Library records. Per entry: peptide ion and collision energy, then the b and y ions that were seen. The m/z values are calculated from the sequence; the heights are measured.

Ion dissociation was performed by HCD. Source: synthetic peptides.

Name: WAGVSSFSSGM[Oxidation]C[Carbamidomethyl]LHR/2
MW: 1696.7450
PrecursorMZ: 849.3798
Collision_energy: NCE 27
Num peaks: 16
175.119 41 y1
258.124 14 b2
312.178 11 y2
315.145 41 b3
414.214 16 b4
642.777 14 y11 2+
692.311 32 y12 2+
720.822 80 y13 2+
735.346 11 b7
756.340 35 y14 2+
789.349 14 y6
876.381 18 y7
963.414 67 y8
1110.482 17 y9
1197.514 36 y10
1284.546 100 y11

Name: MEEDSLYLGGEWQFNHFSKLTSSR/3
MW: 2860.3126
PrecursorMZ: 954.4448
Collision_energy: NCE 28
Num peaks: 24
175.119 13 y1
261.090 28 b2
390.133 8 b3
450.231 11 y4
505.160 8 b4
563.315 8 y5
592.192 5 b5
662.344 6 y11 2+
705.276 7 b6
726.373 6 y12 2+
819.413 17 y13 2+
868.339 4 b7
883.934 5 y14 2+
912.445 20 y15 2+
925.510 19 y8
940.956 100 y16 2+
997.498 61 y17 2+
1062.569 10 y9
1079.029 62 y18 2+
1135.571 15 y19 2+
1179.087 20 y20 2+
1236.601 14 y21 2+
1301.122 19 y22 2+
1323.680 14 y11

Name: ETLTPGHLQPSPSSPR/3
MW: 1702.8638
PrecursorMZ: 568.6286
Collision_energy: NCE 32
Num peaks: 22
175.119 2 y1
231.098 8 b2
272.148 9 y5 2+
272.172 1 y2
344.182 1 b3
359.204 3 y3
364.190 5 y7 2+
428.220 3 y8 2+
445.229 1 b4
446.236 3 y4
543.289 40 y5
553.291 16 y10 2+
581.802 8 y11 2+
630.321 100 y6
630.328 100 y12 2+
680.852 31 y13 2+
727.373 77 y7
737.394 7 y14 2+
855.432 22 y8
968.516 14 y9
1162.596 2 y11
1259.649 1 y12

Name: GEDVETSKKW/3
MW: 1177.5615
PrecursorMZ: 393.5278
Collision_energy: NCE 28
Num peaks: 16
187.071 42 b2
205.097 13 y1
274.663 2 y4 2+
302.098 5 b3
325.187 15 y5 2+
333.192 15 y2
389.708 34 y6 2+
401.167 1 b4
439.243 30 y7 2+
461.287 4 y3
487.743 12 b9 2+
496.756 100 y8 2+
548.319 11 y4
561.277 3 y9 2+
649.367 27 y5
778.409 34 y6

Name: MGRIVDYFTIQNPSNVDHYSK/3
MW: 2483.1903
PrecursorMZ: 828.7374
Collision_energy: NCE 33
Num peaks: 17
147.113 23 y1
199.108 47 y3 2+
234.145 27 y2
397.208 20 y3
523.749 20 y9 2+
534.267 54 y4
542.268 34 b9 2+
649.294 19 y5
672.350 95 b6
835.413 61 b7
862.405 16 y7
949.437 26 y8
982.482 63 b8
1046.490 100 y9
1083.529 93 b9
1160.533 31 y10
1196.613 26 b10

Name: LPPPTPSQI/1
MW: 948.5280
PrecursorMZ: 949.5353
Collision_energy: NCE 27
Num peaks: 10
211.144 7 b2
308.197 5 b3
444.245 11 y4
506.297 14 b5
545.293 2 y5
642.346 6 y6
690.382 2 b7
739.398 100 y7
818.441 9 b8
836.451 58 y8

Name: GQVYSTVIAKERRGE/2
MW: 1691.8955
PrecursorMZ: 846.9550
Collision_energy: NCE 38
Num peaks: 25
186.087 100 b2
285.156 38 b3
361.183 8 y3
423.233 1 y7 2+
448.219 4 b4
479.775 3 y8 2+
517.284 16 y4
529.309 3 y9 2+
579.833 3 y10 2+
623.349 4 y11 2+
636.299 2 b6
646.327 2 y5
704.881 10 y12 2+
744.918 2 b13 2+
754.415 9 y13 2+
773.428 3 b14 2+
774.422 5 y6
818.444 1 y14 2+
845.459 5 y7
958.543 7 y8
1057.611 4 y9
1158.659 5 y10
1176.626 3 b11
1245.691 9 y11
1408.754 7 y12

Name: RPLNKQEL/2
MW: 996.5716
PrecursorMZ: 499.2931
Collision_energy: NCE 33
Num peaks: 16
132.102 20 y1
254.161 10 b2
261.145 6 y2
305.195 5 b5 2+
367.245 25 b3
369.224 40 b6 2+
389.203 4 y3
421.243 1 y7 2+
433.746 64 b7 2+
481.288 57 b4
517.298 4 y4
609.383 100 b5
631.341 2 y5
737.442 44 b6
841.478 4 y7
866.484 6 b7

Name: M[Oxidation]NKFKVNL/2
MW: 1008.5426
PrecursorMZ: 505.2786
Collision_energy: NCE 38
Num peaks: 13
132.102 72 y1
246.145 100 y2
262.086 70 b2
345.213 14 y3
382.710 12 b6 2+
390.181 28 b3
431.761 16 y7 2+
473.308 44 y4
537.249 91 b4
620.377 73 y5
665.344 54 b5
748.472 64 y6
764.412 28 b6

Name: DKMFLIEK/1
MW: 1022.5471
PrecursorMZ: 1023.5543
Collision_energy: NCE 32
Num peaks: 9
389.239 16 y3
502.324 27 y4
522.238 10 b4
635.322 68 b5
649.392 27 y5
748.406 100 b6
780.432 28 y6
877.449 48 b7
908.527 24 y7

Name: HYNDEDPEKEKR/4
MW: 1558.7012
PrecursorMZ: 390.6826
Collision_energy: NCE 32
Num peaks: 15
175.119 17 y1
262.820 22 y6 3+
280.679 6 y4 2+
301.130 32 b2
303.214 23 y2
345.201 6 y5 2+
393.727 100 y6 2+
415.172 12 b3
432.257 14 y3
451.241 10 y7 2+
530.199 51 b4
560.352 42 y4
659.242 9 b5
689.394 36 y5
786.447 6 y6

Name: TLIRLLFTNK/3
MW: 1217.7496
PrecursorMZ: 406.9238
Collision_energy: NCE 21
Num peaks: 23
147.113 1 y1
215.139 9 b2
242.666 1 b4 2+
255.140 1 y4 2+
261.156 1 y2
299.208 1 b5 2+
311.682 1 y5 2+
328.223 1 b3
355.750 1 b6 2+
362.203 2 y3
368.224 1 y6 2+
429.284 1 b7 2+
446.274 4 y7 2+
484.324 1 b4
502.816 100 y8 2+
509.272 8 y4
559.358 20 y9 2+
597.408 3 b5
622.356 1 y5
710.492 1 b6
735.440 1 y6
857.561 1 b7
958.608 1 b8

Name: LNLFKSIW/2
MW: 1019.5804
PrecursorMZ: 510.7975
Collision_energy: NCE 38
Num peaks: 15
205.097 51 y1
228.134 100 b2
318.181 8 y2
340.692 1 y5 2+
341.218 17 b3
397.234 1 y6 2+
405.213 1 y3
488.287 2 b4
533.308 19 y4
616.382 1 b5
680.377 10 y5
703.414 8 b6
793.461 3 y6
816.498 1 b7
907.504 2 y7

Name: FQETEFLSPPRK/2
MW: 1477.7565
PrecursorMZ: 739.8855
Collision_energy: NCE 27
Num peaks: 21
147.113 2 y1
276.134 58 b2
303.214 1 y2
400.267 8 y3
405.177 21 b3
497.319 100 y4
506.225 9 b4
537.801 4 y9 2+
584.352 72 y5
602.322 11 y10 2+
635.267 10 b5
666.351 14 y11 2+
697.436 34 y6
782.336 8 b6
844.504 48 y7
895.420 6 b7
973.547 26 y8
982.452 9 b8
1074.594 41 y9
1203.637 63 y10
1332.658 2 b11